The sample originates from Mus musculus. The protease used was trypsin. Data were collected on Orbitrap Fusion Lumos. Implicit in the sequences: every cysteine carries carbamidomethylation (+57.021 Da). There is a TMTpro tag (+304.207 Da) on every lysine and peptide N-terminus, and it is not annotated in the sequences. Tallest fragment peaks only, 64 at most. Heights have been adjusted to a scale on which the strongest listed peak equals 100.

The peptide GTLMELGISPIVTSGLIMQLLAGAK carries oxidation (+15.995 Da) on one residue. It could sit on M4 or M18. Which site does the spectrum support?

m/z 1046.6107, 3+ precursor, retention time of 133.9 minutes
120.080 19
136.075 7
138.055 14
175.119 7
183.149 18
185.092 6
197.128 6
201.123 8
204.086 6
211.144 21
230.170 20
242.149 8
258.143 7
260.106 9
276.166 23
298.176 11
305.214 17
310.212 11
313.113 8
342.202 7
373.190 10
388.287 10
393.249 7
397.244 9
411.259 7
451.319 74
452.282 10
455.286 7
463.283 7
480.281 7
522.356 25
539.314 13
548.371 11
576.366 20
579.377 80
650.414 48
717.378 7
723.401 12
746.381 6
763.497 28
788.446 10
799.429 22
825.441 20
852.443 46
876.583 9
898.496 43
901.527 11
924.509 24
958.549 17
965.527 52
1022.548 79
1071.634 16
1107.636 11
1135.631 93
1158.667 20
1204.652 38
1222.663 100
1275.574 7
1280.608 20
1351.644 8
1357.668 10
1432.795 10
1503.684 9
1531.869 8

A fit to b7 at 1022.548, b8 at 1135.631 and b9 at 1222.663 is obtained with M4 and not with M18. The answer is M4, corresponding to GTLM[Oxidation]ELGISPIVTSGLIMQLLAGAK.

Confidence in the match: 99%
Fragment annotation: [(183.149, "int PI-CO"), (185.092, "int SP"), (201.123, "int IS"), (211.144, "int PI"), (242.149, "int QL"), (258.143, "int GIS"), (260.106, "int MQ"), (298.176, "int ISP"), (305.214, "cleaved tag"), (310.212, "int PIV"), (373.190, "int IMQ"), (397.244, "int SPIV"), (411.259, "int ISPI"), (451.319, "y1"), (463.283, "b2"), (522.356, "y2"), (548.371, "a3"), (576.366, "b3"), (579.377, "y3"), (650.414, "y4"), (723.401, "b4"), (763.497, "y5"), (788.446, "b5-CH4SO"), (852.443, "b5"), (876.583, "y6"), (901.527, "b6-CH4SO"), (958.549, "b7-CH4SO"), (965.527, "b6"), (1022.548, "b7"), (1071.634, "b8-CH4SO"), (1107.636, "a8"), (1135.631, "b8"), (1158.667, "b9-CH4SO"), (1204.652, "b9-H2O"), (1222.663, "b9"), (1432.795, "b11"), (1531.869, "b12")]